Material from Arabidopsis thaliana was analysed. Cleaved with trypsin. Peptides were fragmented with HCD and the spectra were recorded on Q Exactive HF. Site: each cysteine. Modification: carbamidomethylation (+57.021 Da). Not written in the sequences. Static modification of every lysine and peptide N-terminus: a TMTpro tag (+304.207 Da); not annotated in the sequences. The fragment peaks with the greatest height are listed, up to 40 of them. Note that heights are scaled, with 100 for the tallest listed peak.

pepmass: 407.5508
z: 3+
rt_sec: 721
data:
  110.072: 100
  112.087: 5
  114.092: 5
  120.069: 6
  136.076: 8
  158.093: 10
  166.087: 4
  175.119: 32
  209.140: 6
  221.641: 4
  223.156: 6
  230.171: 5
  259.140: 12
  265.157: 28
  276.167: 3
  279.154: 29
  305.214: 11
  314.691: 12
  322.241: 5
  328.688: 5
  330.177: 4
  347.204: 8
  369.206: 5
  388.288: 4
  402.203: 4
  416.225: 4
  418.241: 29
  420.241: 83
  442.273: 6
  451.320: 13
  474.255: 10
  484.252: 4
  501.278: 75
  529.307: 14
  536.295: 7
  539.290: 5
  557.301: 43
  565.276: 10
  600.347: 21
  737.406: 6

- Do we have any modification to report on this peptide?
  Yes, modified as follows: oxidation on M4.

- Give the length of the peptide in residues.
  Length: 8 residues.

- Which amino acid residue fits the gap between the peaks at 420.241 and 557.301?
  The interval measures 137.060 and matches histidine (H), residue mass 137.059.

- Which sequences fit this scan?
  {"DHVM[Oxidation]AATR": "99%"}

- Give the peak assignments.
  immonium H	110.072
b1	420.241
y5-CH4SO	501.278
b2	557.301
y1	175.119
b2²⁺	279.154
y4	418.241
y6-CH4SO	600.347
a2	529.307
y2-NH3	259.140
tag ion	305.214
y5	565.276
y1-NH3	158.093
y3	347.204
y7-CH4SO	737.406
immonium R-NH3	112.087
b2-H2O	539.290
b3²⁺	328.688
y3-NH3	330.177
b4²⁺	402.203
y2	276.167

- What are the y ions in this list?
  y1, y2, y3, y4 and y5.